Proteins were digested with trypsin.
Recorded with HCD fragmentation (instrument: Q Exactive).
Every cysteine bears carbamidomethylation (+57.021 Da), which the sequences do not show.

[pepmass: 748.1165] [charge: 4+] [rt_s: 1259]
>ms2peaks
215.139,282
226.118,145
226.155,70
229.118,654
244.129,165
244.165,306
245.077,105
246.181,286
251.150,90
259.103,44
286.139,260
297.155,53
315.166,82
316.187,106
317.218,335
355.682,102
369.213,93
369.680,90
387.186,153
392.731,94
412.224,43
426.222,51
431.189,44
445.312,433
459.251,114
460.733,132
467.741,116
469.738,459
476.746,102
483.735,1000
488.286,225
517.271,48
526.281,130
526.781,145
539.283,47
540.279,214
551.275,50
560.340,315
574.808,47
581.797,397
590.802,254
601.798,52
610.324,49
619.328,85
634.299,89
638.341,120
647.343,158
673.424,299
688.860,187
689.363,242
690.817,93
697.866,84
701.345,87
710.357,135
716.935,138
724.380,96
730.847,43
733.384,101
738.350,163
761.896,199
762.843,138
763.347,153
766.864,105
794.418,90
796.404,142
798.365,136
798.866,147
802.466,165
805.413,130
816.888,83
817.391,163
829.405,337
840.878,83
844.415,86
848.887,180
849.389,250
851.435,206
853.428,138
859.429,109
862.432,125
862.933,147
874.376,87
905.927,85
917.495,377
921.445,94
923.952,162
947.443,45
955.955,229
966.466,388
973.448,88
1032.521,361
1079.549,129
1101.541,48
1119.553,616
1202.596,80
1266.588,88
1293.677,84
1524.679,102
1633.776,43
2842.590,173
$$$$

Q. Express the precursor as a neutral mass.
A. From (m/z − 1.00728) × 4 we get 2988.437 Da.

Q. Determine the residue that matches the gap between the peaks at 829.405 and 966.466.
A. Gap 137.061: histidine (H), residue mass 137.059.

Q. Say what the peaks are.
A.
  215.139 int IT
  229.118 b2
  244.129 int DK
  245.077 int DE
  246.181 y2
  251.150 int HI
  259.103 int GSN
  286.139 b3
  297.155 int GKE-18
  315.166 int GKE
  316.187 int TIT
  317.218 y3
  387.186 b4
  392.731 y7-18(2+)
  445.312 y4
  459.251 y8(2+)
  483.735 b9(2+)
  540.279 b10(2+)
  551.275 y10-18(2+)
  560.340 y5
  581.797 b11-18(2+)
  590.802 b11(2+)
  638.341 b12-18(2+)
  647.343 b12(2+)
  673.424 y6
  688.860 b13-18(2+)
  689.363 b13-18(2+) isotope
  690.817 y12(2+)
  697.866 b13(2+)
  701.345 b7
  724.380 b14-18(2+)
  730.847 y14-64(2+)
  733.384 b14(2+)
  761.896 b15(2+)
  762.843 y14(2+)
  763.347 y14(2+) isotope
  796.404 b16-18(2+)
  798.365 y15(2+)
  798.866 y15(2+) isotope
  802.466 y7
  805.413 b16(2+)
  816.888 y16-64(2+)
  829.405 b8
  848.887 y16(2+)
  849.389 y16(2+) isotope
  853.428 b17-18(2+)
  862.432 b17(2+)
  862.933 b17(2+) isotope
  917.495 y8
  923.952 y18-64(2+)
  947.443 y18-17(2+)
  955.955 y18(2+)
  966.466 b9
  1032.521 y9
  1079.549 b10
  1101.541 y10-18
  1119.553 y10
  1202.596 y11-64
  1266.588 y11
  1293.677 b12
  1524.679 y14

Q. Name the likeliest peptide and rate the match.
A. DLGTGKEQHITITAGSNM[Oxidation]SDDEIDKAVK
Confidence in the match: very high, 99%
Competing matches: n/a

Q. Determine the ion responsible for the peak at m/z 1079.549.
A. The ion at m/z 1079.549 is b10, corresponding to the first 10 residues (DLGTGKEQHI), charge 1+.